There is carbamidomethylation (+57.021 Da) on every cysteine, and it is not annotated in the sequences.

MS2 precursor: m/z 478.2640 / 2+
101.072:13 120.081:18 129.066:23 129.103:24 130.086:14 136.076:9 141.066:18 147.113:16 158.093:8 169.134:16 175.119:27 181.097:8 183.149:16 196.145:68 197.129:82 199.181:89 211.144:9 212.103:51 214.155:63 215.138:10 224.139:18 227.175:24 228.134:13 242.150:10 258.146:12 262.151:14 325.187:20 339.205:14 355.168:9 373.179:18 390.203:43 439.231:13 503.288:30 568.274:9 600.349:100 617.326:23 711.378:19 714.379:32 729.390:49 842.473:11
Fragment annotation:
* 147.113 = y1+
* 390.203 = y3+
* 503.288 = y4+
* 617.326 = y5+
* 714.379 = y6+
* 242.150 = b2+
* 339.205 = b3+
* 129.103 = y1-H2O+
* 130.086 = y1-NH3+
* 258.146 = y2-H2O+
* 224.139 = b2-H2O+
* 101.072 = a1+
* 214.155 = a2+
* 325.187 = int(LPN)
* 439.231 = int(PNLN)
* 568.274 = int(PNLNE)
Peptide candidates:
1. QLPNLNEK | 99%
Error: +0.0 ppm | Bonds covered: 5 of 7 | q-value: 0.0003 | Protein match: RE14391p (Sec63, Q9VS57) | Taxon: Drosophila melanogaster | Precursor neutral mass: 954.513 Da

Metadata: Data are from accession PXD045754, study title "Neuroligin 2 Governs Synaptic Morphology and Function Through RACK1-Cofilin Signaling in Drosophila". Species of origin: Drosophila melanogaster. Conditions of this sample: extract: affinity pull-down. The proteins underwent trypsin digestion. Instrument: Q Exactive; fragmentation: HCD.